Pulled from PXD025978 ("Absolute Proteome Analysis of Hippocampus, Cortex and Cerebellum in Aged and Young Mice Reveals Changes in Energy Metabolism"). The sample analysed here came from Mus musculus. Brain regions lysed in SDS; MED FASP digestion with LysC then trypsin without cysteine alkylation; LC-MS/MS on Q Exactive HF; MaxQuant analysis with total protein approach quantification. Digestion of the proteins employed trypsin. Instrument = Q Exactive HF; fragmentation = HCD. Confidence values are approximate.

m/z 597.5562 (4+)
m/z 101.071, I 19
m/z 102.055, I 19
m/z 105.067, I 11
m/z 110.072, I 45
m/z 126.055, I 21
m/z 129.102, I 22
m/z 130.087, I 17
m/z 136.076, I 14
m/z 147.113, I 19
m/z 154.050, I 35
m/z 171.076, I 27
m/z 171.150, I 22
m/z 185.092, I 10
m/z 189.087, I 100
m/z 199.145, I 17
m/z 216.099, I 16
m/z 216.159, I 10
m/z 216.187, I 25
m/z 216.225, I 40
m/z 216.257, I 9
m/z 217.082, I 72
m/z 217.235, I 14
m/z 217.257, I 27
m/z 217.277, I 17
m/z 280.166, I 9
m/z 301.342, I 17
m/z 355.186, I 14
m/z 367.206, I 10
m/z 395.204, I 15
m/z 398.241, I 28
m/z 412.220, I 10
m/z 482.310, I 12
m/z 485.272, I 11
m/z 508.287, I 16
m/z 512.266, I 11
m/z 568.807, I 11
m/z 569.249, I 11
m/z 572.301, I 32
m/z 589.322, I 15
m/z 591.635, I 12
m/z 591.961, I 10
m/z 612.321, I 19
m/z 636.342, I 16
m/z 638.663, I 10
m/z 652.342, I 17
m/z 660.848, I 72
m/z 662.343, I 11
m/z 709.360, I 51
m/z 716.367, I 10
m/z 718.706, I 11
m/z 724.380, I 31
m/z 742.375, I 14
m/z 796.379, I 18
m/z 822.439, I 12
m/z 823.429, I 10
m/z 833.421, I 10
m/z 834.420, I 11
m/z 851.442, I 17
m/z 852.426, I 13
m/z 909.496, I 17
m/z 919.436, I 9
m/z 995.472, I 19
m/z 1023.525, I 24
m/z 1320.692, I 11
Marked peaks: 147.113 y1 +K, 398.241 y4 +PGP, 485.272 y5 +S, 572.301 y6 +S, 709.360 y7 +H, 355.186 y7 2+, 822.439 y8 +I, 909.496 y9 +S, 1023.525 y10 +N, 512.266 y10 2+, 568.807 y11 2+ +L, 612.321 y12 2+ +S, 1320.692 y13 +P, 660.848 y13 2+, 638.663 y18 3+, 662.343 y19 3+ +A, 724.380 y21 3+ +SV, 217.082 b2 +SE, 852.426 b8, 995.472 b19 2+, 129.102 y1-H2O, 130.087 y1-NH3, 652.342 y13-NH3 2+, 716.367 y14-NH3 2+, 823.429 y16-H2O 2+, 834.420 b8-H2O, 189.087 a2, 185.092 internal PS, 216.099 internal QS, 395.204 internal SVAH, 412.220 internal PSLN, 101.071 immonium Q, 102.055 immonium E, 110.072 immonium H
Peptide: SESVAHLQSQPSLNSIHSSPGPK
Reliability: 99%
PTMs: none
Precursor error: +3.3 ppm
Share of listed intensity explained: 62%
Backbone bonds with an ion: 15 of 22
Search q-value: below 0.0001
Source protein: Kalirin (Kalrn, A2CG49)
Measured neutral mass: 2386.196 Da